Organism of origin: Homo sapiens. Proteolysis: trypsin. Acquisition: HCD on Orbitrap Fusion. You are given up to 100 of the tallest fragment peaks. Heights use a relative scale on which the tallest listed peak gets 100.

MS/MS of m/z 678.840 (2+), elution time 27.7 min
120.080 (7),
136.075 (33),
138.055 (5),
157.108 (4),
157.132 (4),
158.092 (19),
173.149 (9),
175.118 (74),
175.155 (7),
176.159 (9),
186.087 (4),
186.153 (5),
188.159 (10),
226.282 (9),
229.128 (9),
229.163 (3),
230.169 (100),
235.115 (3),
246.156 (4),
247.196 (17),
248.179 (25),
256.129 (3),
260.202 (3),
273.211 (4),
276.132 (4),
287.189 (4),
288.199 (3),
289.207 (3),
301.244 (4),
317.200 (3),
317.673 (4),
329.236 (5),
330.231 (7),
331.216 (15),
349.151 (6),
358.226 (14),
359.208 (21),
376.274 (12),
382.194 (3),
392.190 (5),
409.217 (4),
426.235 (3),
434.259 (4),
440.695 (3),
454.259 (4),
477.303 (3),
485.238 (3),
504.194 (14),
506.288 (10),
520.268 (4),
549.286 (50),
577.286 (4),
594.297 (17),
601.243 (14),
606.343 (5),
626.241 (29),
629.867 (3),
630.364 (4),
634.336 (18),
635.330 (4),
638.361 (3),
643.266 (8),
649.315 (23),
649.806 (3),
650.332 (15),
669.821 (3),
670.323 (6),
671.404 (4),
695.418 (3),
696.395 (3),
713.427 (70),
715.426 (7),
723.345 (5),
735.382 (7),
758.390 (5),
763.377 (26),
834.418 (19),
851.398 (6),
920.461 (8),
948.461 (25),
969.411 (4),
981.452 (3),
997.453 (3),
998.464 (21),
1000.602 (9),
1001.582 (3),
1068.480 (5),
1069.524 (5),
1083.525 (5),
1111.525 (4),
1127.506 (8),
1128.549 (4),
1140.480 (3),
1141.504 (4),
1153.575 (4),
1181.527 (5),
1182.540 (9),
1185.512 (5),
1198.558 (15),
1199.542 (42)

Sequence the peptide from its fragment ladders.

The 2+ precursor at m/z 678.840 corresponds to a neutral mass of 1355.665 Da.

From the C-terminus, the y series, with water plus one proton (19.018) as its origin:
y1 175.118: +156.100 = R
y2 246.156: +71.038 = A
y3 409.217: +163.061 = Y
y5 594.297: +185.080 = a gap that may be A + N, or G + Q (this step gives no order)
y6 723.345: +129.048 = E
y7 851.398: +128.053 = Q
y8 998.464: +147.066 = F
From the last y ion to the whole peptide (MH+): 358.21 = E with the terminal +229.16

The b series is read from the N-terminus and starts from a proton (1.007):
b1 359.208: +358.201 = E with the terminal +229.16
b2 506.288: +147.080 = F
b3 634.336: +128.048 = Q
b4 763.377: +129.041 = E
b5 834.418: +71.041 = A
b6 948.461: +114.043 = N
b7 1111.525: +163.064 = Y
Beyond the last b ion, up to the whole peptide (MH+, less water): 227.14 = a gap that may be A + R, or L/I + N, or Q + V (this step gives no order)

The peptide that matches is [TMT6plex]-EFQEANYAR, with a calculated mass of 1355.667 Da.

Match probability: 99%
Peak identities: 175.12 is y1; 246.16 is y2; 409.22 is y3; 594.30 is y5; 723.35 is y6; 851.40 is y7; 998.46 is y8; 359.21 is b1; 506.29 is b2; 634.34 is b3; 763.38 is b4; 834.42 is b5; 948.46 is b6; 1111.53 is b7; 157.11 is y1-H2O; 158.09 is y1-NH3; 229.13 is y2-NH3; 392.19 is y3-NH3; 981.45 is y8-NH3; 331.22 is a1; 606.34 is a3; 735.38 is a4; 920.46 is a6; 1083.53 is a7; 670.32 is p-NH3²⁺; 349.15 is internal ANY; 120.08 is F immonium; 136.08 is Y immonium; 230.17 is tag ion